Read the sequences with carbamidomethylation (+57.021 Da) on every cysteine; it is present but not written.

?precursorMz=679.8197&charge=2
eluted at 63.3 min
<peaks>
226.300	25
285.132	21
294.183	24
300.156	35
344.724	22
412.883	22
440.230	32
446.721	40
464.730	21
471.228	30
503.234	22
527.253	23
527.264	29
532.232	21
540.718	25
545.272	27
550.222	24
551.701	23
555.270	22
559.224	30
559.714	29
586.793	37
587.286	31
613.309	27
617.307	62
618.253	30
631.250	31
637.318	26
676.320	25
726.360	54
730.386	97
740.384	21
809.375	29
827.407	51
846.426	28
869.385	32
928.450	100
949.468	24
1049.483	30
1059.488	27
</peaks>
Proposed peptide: DAIMTTAQSHQR
Estimated confidence: near certain
Formula: C54H91N19O20S; Theoretical neutral mass: 1357.6408 Da; Intensity explained: 34%; Bonds covered: 7 of 11; Observed mass: 1357.625 Da
Fragment ions:
300.156	b3
440.230	y3
464.730	y8²⁺
527.264	y4
586.793	y10²⁺
613.309	y11-H2O²⁺
637.318	y5-H2O
726.360	y6
827.407	y7
928.450	y8
1059.488	y9

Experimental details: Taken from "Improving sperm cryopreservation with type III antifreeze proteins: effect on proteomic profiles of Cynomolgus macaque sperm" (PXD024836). Cleavage enzyme: trypsin. Measurements were performed with timsTOF Pro as the instrument.